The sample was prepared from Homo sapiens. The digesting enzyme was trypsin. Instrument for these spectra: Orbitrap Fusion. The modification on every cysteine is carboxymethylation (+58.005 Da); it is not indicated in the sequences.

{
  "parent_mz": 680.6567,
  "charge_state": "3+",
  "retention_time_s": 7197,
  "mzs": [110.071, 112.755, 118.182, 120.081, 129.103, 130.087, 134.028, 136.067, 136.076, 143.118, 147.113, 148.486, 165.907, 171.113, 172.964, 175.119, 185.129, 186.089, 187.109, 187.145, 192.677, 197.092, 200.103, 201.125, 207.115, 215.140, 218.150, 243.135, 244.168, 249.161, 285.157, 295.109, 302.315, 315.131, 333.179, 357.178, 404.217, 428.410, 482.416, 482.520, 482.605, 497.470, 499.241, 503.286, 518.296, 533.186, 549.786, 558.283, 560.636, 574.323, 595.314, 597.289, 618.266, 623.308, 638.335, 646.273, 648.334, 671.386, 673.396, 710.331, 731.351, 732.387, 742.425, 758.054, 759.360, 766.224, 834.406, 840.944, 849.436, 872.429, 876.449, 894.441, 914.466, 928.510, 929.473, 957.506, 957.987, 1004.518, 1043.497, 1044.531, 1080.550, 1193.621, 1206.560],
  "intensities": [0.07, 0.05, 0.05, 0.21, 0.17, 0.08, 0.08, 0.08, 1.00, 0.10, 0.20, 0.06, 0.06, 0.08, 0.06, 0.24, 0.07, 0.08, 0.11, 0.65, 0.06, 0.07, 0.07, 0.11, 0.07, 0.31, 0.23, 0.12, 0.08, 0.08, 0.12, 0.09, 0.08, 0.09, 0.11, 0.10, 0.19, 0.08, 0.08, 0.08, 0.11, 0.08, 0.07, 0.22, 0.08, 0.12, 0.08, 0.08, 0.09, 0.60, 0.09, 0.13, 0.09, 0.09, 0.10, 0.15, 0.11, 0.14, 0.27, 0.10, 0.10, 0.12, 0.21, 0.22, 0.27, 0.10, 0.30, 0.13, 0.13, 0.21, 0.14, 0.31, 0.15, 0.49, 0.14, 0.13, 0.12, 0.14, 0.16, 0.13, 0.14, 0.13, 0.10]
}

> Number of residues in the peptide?
Residues: 18.

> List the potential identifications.
AYCHILLGNYCVAVADAK
Posterior probability: 0.99

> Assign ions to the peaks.
- immonium H, 110.071
- y1-H2O, 129.103
- y1-NH3, 130.087
- immonium Y, 136.076
- internal LG-CO, 143.118
- y1, 147.113
- internal LG, 171.113
- y2-NH3, 201.125
- a2, 207.115
- y2, 218.150
- y5-H2O^2, 243.135
- internal LGN, 285.157
- y3, 333.179
- internal AVAD, 357.178
- y4, 404.217
- y9^2, 499.241
- y5, 503.286
- b4, 533.186
- y6, 574.323
- b5, 646.273
- y7, 673.396
- b6, 759.360
- y8, 834.406
- b7, 872.429
- y16-H2O^2, 894.441
- b8, 929.473
- b9, 1043.497
- b10, 1206.560

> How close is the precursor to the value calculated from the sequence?
Theoretical m/z 680.6570; mass error -0.5 ppm.

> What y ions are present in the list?
y1, y2, y3, y4, y5, y6, y7, y8 and y9.

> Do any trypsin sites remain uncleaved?
Zero missed sites.